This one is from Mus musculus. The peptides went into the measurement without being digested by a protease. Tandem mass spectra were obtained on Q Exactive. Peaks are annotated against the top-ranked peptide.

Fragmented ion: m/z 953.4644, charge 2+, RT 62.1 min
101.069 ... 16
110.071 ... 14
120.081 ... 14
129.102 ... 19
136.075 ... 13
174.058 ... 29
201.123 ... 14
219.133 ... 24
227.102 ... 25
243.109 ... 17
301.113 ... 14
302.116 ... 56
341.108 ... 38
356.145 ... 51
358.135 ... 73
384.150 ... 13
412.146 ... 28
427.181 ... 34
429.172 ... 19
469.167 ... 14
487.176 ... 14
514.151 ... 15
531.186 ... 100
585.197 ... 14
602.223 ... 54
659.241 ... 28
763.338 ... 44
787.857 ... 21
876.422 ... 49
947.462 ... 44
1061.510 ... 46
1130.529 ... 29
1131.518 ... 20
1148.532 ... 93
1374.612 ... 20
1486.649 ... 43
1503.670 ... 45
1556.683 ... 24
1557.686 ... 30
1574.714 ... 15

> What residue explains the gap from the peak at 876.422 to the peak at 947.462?
The peaks are 71.040 apart, matching alanine (A) with residue mass 71.037.

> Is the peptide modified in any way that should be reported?
No, there is none to report.

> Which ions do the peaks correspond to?
219.13,y2
763.34,b6
876.42,b7
947.46,b8
1061.51,b9
1148.53,b10
1503.67,b13
1574.71,b14
787.86,b14(2+)
201.12,y2-18
1130.53,b10-18
1486.65,b13-17
1556.68,b14-18
1557.69,b14-17
227.10,internal PE
356.15,internal PEE
427.18,internal PEEA
110.07,H immonium
120.08,F immonium
136.08,Y immonium

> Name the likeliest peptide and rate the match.
SVFHYEIANSPEEAISL, 99%

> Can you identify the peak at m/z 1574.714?
The annotation at m/z 1574.714 is b14, which stands for the first 14 residues (SVFHYEIANSPEEA), charge 1+.

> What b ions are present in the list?
b6, b7, b8, b9, b10, b13 and b14.